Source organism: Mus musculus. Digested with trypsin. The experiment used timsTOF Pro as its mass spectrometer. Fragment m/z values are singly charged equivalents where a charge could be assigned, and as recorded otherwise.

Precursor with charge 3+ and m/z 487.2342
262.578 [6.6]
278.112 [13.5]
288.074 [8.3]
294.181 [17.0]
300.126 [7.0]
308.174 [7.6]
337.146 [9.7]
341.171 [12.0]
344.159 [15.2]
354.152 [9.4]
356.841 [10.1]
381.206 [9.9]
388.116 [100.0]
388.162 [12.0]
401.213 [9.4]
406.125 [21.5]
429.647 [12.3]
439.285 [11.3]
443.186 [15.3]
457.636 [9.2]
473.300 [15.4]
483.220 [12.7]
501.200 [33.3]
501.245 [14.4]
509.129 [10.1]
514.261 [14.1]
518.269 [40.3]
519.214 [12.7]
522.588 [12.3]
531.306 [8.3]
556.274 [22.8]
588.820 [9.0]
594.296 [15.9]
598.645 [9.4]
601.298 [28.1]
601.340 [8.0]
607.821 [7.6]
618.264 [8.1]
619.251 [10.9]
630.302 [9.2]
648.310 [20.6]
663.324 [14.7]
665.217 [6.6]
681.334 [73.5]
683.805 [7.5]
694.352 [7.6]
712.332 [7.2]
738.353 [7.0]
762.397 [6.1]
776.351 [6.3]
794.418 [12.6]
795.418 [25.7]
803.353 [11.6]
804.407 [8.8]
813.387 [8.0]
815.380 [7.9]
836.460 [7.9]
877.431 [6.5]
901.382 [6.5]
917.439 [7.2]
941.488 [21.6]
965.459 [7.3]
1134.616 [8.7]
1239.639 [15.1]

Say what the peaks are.
294.181: y2, 518.269: y4, 681.334: y5, 341.171: y5^2, 794.418: y6, 941.488: y7, 601.298: y9^2, 406.125: b3, 519.214: b4, 501.245: y4-NH3, 663.324: y5-H2O, 388.116: b3-H2O, 501.200: b4-H2O, 965.459: b8-CH4SO, 388.162: int. YSH

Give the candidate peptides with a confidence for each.
EEM[Oxidation]LFIYSHFK
Probability: 99%

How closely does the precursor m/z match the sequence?
Theory gives m/z 487.2357; the error is then -3.1 ppm.

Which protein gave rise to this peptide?
Acyl-CoA-binding protein (Dbi, P31786), residues 23 to 33.